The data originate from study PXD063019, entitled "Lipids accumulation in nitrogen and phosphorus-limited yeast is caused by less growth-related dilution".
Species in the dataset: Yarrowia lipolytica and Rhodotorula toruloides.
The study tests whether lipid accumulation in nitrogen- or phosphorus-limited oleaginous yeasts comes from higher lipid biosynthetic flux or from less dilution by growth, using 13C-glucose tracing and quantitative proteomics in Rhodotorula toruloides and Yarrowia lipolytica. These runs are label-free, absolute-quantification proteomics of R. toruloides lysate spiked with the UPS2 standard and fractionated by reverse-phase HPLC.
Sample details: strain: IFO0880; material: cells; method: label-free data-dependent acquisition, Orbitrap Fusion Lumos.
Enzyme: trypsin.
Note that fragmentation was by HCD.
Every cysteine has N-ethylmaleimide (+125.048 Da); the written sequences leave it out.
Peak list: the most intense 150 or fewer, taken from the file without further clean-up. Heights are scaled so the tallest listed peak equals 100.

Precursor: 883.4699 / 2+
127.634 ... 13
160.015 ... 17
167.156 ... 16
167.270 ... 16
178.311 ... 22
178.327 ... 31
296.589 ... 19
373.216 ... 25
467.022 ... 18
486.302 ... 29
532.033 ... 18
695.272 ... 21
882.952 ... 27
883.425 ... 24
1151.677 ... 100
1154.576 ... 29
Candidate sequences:
1. EAGEDLPENVLLLPTR - possible, 60%
Peak assignments:
ion	m/z
y3+	373.216
y4+	486.302
y10+	1151.677